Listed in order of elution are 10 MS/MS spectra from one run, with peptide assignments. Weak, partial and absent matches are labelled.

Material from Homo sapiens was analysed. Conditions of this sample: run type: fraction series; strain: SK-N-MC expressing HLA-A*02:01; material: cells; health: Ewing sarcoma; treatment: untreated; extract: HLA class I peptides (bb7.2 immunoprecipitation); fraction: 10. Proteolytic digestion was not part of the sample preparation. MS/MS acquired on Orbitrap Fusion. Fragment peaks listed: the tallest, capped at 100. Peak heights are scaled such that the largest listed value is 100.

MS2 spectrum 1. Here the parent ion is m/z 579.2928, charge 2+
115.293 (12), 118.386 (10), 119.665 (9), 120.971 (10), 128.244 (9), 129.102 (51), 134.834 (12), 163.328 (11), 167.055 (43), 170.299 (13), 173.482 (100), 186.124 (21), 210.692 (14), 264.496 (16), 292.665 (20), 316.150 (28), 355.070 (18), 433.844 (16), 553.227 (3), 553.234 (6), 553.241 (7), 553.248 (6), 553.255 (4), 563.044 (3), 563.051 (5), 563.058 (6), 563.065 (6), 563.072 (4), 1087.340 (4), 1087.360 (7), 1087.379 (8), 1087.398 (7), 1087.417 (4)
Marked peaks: no assignments
Leading candidate: unknown

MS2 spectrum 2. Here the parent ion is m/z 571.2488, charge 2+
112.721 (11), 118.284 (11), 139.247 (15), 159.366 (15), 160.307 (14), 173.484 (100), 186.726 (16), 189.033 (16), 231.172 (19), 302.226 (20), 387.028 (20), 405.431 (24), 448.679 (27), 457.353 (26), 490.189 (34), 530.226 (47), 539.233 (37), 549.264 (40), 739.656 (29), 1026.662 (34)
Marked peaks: no assignments
Leading candidate: unknown

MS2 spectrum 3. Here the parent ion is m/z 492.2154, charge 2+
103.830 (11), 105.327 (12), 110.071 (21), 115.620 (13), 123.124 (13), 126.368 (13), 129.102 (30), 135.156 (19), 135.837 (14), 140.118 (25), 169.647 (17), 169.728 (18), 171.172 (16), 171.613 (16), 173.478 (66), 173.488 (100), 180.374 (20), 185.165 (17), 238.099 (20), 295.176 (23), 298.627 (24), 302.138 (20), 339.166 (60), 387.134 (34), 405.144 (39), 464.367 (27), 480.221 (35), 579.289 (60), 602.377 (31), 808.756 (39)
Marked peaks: no assignments
Leading candidate: no peptide assigned

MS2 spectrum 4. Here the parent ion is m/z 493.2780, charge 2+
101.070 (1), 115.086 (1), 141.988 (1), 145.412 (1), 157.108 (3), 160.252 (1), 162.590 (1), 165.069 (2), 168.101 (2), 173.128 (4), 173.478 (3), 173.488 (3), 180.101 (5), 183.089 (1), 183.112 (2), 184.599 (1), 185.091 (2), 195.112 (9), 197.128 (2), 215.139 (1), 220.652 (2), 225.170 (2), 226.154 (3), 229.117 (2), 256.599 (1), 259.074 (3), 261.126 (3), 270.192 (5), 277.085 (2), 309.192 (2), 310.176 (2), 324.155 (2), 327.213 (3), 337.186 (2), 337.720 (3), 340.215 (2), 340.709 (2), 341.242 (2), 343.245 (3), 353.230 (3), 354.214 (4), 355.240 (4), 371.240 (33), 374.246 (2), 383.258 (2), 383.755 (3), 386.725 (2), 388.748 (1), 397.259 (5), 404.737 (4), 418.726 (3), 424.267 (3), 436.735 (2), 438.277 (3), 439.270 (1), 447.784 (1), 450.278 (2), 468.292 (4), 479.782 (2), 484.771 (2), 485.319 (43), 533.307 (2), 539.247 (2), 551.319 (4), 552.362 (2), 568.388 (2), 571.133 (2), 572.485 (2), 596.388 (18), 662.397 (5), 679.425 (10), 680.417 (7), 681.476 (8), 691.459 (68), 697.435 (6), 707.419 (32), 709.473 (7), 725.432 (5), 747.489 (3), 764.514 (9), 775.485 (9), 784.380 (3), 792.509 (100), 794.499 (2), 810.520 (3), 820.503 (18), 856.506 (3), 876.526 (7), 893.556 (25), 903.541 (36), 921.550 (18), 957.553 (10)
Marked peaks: no assignments
Leading candidate: no peptide assigned

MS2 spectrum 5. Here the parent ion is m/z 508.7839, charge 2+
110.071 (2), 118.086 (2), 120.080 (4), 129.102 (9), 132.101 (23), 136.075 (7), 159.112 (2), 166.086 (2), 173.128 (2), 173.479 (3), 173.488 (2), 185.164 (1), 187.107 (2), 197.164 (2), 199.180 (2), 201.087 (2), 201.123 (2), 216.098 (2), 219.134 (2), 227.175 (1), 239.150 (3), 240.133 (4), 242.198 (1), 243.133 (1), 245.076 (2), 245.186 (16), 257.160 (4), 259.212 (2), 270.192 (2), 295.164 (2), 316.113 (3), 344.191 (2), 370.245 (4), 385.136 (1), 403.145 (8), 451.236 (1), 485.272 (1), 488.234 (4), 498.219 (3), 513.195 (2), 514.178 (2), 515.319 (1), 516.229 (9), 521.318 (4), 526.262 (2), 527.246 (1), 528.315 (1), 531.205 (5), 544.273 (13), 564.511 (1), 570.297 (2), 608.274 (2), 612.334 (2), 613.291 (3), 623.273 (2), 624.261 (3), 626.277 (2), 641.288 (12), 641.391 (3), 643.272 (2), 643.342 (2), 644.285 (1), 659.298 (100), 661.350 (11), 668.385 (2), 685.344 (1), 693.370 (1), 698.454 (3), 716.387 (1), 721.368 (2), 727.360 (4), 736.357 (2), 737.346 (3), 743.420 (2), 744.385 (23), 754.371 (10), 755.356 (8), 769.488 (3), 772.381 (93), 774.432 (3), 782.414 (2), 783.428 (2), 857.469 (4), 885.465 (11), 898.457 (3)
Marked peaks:
- y1, 132.101
- internal-AE, 201.087
- internal-QS, 216.098
- y2-H2O, 227.175
- b2-H2O, 239.150
- b2-NH3, 240.133
- internal-ED, 245.076
- y2, 245.186
- b2, 257.160
- internal-AED, 316.113
- b3, 344.191
- internal-SAED, 403.145
- b5-H2O, 526.262
- b5-NH3, 527.246
- b5, 544.273
- b6-H2O, 641.288
- b6, 659.298
- a7, 744.385
- b7-H2O, 754.371
- b7-NH3, 755.356
- b7, 772.381
- a8, 857.469
- b8, 885.465
Leading candidate: KQSAEDILL (confidence 95%)
Calculated monoisotopic mass: 1015.5550 Da
Precursor error: -1.7 ppm
Bonds covered: 6 of 8
Residues the ladder does not order: K1-Q2, A4-E5

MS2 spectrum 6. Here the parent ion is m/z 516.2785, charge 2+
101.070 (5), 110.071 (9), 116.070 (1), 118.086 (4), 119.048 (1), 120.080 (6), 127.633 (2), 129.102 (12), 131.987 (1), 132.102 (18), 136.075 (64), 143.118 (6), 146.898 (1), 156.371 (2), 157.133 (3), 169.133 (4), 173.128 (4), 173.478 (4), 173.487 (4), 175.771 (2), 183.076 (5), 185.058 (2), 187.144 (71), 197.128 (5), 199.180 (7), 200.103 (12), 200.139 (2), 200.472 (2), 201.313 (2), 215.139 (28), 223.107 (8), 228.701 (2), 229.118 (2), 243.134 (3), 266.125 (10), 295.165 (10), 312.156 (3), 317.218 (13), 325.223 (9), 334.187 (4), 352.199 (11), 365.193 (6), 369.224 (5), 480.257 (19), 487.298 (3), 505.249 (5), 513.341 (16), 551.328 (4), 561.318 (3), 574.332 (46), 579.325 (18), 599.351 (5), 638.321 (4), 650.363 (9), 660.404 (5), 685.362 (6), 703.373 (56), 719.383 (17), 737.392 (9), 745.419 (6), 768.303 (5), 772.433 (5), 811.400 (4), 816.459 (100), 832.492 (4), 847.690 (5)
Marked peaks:
- immonium Q, 101.070
- immonium H, 110.071
- y1, 132.102
- immonium Y, 136.075
- a2, 187.144
- b2-H2O, 197.128
- b2, 215.139
- internal-HQ, 266.125
- y2, 295.165
- b3-H2O, 334.187
- b3, 352.199
- internal-HQV, 365.193
- b4, 480.257
- a5, 551.328
- b5-H2O, 561.318
- b5, 579.325
- b6, 650.363
- b7-H2O, 719.383
- b7, 737.392
Leading candidate: TLHQVASYL (confidence 99%)
Calculated monoisotopic mass: 1030.5447 Da
Precursor error: -2.2 ppm
Bonds covered: 7 of 8
Residues the ladder does not order: T1-L2
Likely also present: TLLESIRQA (2+), giving y4 487.298, y5 574.332, y6 703.373, y7 816.459

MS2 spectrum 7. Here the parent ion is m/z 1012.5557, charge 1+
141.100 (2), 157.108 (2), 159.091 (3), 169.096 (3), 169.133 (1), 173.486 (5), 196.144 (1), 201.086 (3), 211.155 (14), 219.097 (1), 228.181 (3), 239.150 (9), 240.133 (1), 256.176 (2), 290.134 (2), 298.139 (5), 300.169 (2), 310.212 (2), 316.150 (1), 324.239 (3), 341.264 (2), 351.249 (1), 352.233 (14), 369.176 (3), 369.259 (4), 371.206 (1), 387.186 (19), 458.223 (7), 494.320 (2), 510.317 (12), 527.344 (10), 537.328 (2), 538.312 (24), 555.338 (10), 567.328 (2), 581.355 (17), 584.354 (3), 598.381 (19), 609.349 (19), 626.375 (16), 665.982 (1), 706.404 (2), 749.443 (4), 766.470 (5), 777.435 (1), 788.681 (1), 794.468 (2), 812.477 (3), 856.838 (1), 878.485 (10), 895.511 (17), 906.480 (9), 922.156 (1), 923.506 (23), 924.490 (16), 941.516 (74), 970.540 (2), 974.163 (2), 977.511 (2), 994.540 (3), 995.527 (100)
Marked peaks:
- immonium W, 159.091
- internal-AP, 169.096
- y2-H2O, 201.086
- y2, 219.097
- a2, 228.181
- internal-APA, 240.133
- b2, 256.176
- y3, 290.134
- internal-PAE, 298.139
- internal-LW, 300.169
- a3, 341.264
- y4-H2O, 369.176
- b3, 369.259
- internal-LWA, 371.206
- y4, 387.186
- y5, 458.223
- a4, 527.344
- b4-H2O, 537.328
- b4-NH3, 538.312
- b4, 555.338
- a5, 598.381
- b5-NH3, 609.349
- b5, 626.375
- b6-NH3, 706.404
- a7, 766.470
- b7-NH3, 777.435
- b7, 794.468
- a8, 895.511
- b8-NH3, 906.480
- b8, 923.506
- precursor-H2O, 994.540
- precursor-NH3, 995.527
Leading candidate: RVLWAPAEA (confidence 99%)
Calculated monoisotopic mass: 1011.5502 Da
Precursor error: -1.7 ppm
Bonds covered: 7 of 8
Residues the ladder does not order: R1-V2

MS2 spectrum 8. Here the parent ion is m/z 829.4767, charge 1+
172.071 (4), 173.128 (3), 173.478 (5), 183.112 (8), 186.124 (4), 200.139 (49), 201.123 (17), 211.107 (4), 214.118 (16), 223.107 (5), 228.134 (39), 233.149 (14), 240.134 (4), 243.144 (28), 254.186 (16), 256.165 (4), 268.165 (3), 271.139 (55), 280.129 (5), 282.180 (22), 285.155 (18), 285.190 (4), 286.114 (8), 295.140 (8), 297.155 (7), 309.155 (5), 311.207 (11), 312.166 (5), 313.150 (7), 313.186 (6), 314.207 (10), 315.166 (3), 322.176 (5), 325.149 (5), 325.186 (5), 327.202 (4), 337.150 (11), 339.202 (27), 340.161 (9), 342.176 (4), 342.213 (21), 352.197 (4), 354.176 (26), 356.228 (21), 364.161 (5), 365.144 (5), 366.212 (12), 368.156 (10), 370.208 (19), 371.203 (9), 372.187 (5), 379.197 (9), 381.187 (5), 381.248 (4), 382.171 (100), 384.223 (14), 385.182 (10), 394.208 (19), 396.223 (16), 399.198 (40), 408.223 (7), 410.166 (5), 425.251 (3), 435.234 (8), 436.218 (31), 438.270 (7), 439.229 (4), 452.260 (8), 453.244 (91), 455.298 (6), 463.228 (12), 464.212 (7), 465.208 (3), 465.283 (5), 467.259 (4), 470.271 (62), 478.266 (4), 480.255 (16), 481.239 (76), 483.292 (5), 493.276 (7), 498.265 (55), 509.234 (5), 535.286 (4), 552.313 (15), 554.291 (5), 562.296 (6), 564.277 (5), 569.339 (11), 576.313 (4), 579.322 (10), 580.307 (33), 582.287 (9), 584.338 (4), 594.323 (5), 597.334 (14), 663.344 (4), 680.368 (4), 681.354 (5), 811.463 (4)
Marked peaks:
- internal-GGG, 172.071
- a2, 200.139
- internal-GGV, 214.118
- b2, 228.134
- y2, 233.149
- internal-GVV, 256.165
- internal-GGGV, 271.139
- b3, 285.155
- internal-GGVV, 313.186
- y3-H2O, 314.207
- b4-NH3, 325.149
- b4, 342.176
- a5, 371.203
- b5-H2O, 381.187
- b5-NH3, 382.171
- b5, 399.198
- a6, 470.271
- b6-H2O, 480.255
- b6-NH3, 481.239
- b6, 498.265
- a7, 569.339
- b7-H2O, 579.322
- b7-NH3, 580.307
- y7-H2O, 584.338
- b7, 597.334
- b8-H2O, 680.368
- b8-NH3, 681.354
- precursor-H2O, 811.463
Leading candidate: NLGGGVVTI (confidence 98%)
Calculated monoisotopic mass: 828.4705 Da
Precursor error: -1.3 ppm
Bonds covered: 6 of 8
Residues the ladder does not order: N1-L2, T8-I9

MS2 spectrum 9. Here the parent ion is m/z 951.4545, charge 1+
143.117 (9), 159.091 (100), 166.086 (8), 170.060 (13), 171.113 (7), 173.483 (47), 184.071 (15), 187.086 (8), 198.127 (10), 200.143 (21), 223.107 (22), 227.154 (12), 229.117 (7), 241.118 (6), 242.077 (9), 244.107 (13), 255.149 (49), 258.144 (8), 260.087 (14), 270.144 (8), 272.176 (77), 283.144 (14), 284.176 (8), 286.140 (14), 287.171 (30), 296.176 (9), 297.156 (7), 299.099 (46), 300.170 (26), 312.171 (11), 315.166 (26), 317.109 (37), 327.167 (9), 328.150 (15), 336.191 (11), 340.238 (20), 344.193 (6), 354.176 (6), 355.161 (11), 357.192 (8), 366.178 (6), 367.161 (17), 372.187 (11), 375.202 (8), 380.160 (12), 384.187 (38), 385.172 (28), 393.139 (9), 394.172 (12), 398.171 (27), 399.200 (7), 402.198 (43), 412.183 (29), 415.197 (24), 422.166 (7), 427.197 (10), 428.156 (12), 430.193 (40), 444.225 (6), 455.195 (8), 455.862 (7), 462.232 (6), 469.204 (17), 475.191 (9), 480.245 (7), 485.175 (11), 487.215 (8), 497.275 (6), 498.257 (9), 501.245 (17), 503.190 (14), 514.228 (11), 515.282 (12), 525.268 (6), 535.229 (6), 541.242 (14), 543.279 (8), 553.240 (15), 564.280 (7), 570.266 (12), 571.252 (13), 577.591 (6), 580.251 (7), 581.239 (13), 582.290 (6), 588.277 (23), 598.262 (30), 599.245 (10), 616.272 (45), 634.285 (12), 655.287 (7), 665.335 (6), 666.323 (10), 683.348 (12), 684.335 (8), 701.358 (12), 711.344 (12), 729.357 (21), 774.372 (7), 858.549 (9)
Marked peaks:
- immonium W, 159.091
- y1, 166.086
- y2, 223.107
- internal-DGS-H2O, 242.077
- internal-SGL, 258.144
- internal-DGS, 260.087
- a2, 272.176
- internal-LDG, 286.140
- b2, 300.170
- internal-GSGL, 315.166
- internal-DGSG, 317.109
- y3, 336.191
- y4-H2O, 375.202
- b3, 415.197
- y5-H2O, 462.232
- y5, 480.245
- b5-H2O, 541.242
- a6, 588.277
- b6-H2O, 598.262
- b6, 616.272
- y7-H2O, 634.285
- a7, 701.358
- b7-H2O, 711.344
- b7, 729.357
Leading candidate: WLDGSGLGF (confidence 99%)
Calculated monoisotopic mass: 950.4498 Da
Precursor error: -2.7 ppm
Bonds covered: 6 of 8
Residues the ladder does not order: W1-L2, S5-G6

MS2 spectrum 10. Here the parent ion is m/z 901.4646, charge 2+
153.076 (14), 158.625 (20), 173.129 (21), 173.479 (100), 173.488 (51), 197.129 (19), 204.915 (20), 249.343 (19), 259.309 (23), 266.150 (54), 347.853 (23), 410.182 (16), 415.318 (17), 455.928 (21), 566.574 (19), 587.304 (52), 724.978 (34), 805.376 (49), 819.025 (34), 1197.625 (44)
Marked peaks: no assignments
Leading candidate: unidentified